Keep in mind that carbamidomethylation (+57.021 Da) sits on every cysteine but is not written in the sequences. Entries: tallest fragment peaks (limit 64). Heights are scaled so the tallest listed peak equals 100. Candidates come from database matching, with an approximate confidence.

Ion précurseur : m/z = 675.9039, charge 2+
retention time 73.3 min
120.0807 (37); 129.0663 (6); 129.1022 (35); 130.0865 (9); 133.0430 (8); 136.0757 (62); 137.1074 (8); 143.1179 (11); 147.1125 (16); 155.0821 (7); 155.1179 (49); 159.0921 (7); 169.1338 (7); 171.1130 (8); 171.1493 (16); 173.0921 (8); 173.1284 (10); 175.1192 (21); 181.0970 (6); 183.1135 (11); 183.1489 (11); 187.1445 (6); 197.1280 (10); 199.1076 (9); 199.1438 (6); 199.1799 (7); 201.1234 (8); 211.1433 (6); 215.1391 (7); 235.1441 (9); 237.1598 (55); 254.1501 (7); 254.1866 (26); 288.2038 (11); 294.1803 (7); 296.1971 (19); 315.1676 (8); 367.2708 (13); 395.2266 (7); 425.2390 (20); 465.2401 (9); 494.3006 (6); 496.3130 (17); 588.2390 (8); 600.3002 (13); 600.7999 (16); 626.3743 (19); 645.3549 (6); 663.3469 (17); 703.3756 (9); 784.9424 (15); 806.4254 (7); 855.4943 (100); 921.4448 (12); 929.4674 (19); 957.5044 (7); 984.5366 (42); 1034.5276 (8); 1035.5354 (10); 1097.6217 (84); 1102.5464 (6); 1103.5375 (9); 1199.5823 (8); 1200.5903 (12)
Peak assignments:
ion	m/z
y(1)	175.1192
b(2)-NH3	237.1598
b(2)	254.1866
y(2)	288.2038
b(3)	367.2708
b(4)	496.3130
y(5)	645.3549
y(7)	855.4943
y(8)	984.5366
y(9)	1097.6217
Match: [Delta:H(2)C(2)]-VKLEPIVEELR [moderate, 75%]

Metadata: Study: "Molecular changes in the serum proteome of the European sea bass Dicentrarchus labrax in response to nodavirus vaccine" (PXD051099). Species: Dicentrarchus labrax. Experimental condition: material: blood serum. The proteins had been digested by trypsin. Data acquired on Orbitrap Exploris 480.